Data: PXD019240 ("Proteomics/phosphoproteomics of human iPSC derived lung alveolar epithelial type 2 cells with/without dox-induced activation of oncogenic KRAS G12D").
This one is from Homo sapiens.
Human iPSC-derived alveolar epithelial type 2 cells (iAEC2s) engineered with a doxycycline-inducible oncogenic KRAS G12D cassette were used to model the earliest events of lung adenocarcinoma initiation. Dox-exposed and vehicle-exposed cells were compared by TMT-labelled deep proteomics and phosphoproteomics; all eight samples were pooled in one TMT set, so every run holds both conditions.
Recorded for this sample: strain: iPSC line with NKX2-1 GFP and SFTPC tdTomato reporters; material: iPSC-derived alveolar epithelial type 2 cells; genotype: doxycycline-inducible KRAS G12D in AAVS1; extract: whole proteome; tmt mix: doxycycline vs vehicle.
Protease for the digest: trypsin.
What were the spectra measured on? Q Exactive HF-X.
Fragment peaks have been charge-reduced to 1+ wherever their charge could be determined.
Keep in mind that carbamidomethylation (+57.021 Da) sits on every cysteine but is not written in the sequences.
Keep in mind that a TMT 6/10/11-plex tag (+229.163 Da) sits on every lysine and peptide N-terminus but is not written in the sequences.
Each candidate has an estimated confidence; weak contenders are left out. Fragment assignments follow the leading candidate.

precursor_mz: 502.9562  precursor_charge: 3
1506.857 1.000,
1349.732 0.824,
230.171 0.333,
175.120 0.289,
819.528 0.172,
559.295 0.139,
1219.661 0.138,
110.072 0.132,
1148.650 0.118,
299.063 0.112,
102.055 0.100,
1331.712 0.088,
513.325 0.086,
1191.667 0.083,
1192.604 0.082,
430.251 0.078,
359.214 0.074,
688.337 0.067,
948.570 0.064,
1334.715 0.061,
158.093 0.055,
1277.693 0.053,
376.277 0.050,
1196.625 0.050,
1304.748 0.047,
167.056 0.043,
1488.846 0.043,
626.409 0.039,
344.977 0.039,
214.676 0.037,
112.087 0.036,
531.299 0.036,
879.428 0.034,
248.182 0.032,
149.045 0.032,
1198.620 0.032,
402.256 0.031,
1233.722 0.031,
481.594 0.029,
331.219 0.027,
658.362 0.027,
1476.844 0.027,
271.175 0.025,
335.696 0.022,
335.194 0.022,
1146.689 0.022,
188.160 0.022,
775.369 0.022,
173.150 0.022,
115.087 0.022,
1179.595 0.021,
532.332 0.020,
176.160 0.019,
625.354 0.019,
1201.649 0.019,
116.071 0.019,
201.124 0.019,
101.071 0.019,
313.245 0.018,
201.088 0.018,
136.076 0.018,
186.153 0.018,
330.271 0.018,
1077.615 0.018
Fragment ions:
y1 175.120
y5 819.528
y6 948.570
y7 1077.615
y8 1148.650
b1 359.214
b2 430.251
b3 559.295
b4 688.337
b5 775.369
b7 1219.661
y1-NH3 158.093
y2-NH3 271.175
b7-H2O 1201.649
b8-NH3++ 658.362
a1 331.219
a2 402.256
a3 531.299
a7 1191.667
p 1506.857
SSK internal 532.332
immonium E 102.055
immonium R-NH3 112.087
intact tag 230.171
Leading candidate: EAEESSKIR
Certainty: 99%
PTMs: only the fixed ones
Monoisotopic mass: 1505.8455 Da
Intensity explained: 56%
Bonds covered: 7 of 8
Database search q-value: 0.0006
Protein: Signal recognition particle receptor subunit alpha (SRPRA, P08240)
Protein positions: 123-131
Measured neutral mass: 1505.847 Da
Order not shown by the fragments: S6-K7